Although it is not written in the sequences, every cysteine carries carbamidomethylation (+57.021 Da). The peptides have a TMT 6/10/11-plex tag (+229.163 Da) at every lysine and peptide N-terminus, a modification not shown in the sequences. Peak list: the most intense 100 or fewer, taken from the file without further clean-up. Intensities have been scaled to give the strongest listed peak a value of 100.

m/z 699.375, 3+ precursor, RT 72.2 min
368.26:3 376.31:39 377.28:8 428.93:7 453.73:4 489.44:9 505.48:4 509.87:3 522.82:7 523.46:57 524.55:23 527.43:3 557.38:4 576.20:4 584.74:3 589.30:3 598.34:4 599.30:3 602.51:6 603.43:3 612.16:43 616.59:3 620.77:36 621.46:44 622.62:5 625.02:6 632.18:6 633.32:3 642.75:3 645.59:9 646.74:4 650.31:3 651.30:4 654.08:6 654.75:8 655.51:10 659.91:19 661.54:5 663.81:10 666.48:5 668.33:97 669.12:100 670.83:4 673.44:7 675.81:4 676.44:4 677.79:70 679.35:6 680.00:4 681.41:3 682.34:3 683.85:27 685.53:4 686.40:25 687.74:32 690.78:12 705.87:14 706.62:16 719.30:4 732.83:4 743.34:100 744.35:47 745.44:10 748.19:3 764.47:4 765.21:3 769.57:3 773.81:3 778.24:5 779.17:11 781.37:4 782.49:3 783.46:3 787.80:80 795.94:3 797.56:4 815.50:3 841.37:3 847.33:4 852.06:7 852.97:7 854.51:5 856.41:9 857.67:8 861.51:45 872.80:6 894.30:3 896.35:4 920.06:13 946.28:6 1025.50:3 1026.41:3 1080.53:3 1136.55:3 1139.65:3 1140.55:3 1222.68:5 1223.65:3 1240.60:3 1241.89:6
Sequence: YFQLDENTIGYFK
Assignment confidence: 0.99
Could also be: none close
Chemical formula: C94[13C]8H148N18[15N]2O27 | Share of listed intensity explained: 48% | Bonds covered: 9 of 12 | Protein: Pleckstrin homology domain-containing family A member 1 (PLEKHA1, Q9HB21) | Organism: Homo sapiens | Measured neutral mass: 2095.103 Da | Residues the ladder does not order: Y1-F2, D5-E6, N7-T8
Marked peaks:
743.34 y4
668.33 b3
787.80 b11^2
677.79 b9^2
523.46 y2
744.35 y4 isotope
376.31 y1
620.77 b8^2
686.40 y3
524.55 y2 isotope
705.87 b10^2 or y10-H2O^2
779.17 y11^2
856.41 y5
377.28 y1 isotope
781.37 b4
651.30 b3-NH3
1240.60 b8
1025.50 b6

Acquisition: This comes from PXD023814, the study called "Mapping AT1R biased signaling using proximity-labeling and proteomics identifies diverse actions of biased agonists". The sample originates from Homo sapiens. The sample was digested using trypsin. Acquired with CID fragmentation. Low-resolution MS/MS; allow 0.5 m/z on fragment masses.